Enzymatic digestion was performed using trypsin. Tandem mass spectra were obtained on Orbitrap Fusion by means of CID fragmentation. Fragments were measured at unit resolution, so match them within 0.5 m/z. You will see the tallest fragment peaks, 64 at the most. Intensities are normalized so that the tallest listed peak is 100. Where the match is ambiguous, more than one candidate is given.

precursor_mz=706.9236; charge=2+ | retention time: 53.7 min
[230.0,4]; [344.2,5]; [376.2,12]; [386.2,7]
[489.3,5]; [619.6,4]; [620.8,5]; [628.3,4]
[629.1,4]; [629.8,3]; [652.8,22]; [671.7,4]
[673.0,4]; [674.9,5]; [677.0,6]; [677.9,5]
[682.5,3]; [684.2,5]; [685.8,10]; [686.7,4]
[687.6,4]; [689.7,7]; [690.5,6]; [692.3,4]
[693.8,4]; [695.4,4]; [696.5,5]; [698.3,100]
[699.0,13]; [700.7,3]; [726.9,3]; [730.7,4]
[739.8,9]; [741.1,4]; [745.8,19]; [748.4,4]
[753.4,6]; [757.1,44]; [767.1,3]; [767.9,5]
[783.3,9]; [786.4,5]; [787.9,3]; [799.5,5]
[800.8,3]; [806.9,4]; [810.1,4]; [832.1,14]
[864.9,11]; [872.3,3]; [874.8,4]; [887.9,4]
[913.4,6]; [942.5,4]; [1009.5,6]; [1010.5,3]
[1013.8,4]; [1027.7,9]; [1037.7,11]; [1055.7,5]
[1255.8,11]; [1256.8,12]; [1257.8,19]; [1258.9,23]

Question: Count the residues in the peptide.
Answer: A total of 7 residues.

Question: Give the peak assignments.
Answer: y1 376.2; b1 386.2; y2 489.3; precursor-H2O 2+ 698.3; y4 799.5; y5 913.4; y6 1027.7; b6 1037.7

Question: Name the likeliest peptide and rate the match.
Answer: (+229.16)-RNNFYIK(+229.16) (high)

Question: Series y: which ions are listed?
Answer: y1, y2, y4, y5 and y6.

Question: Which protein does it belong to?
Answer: Band 4.1-like protein 3 (EPB41L3, Q9Y2J2), residues 344 to 350.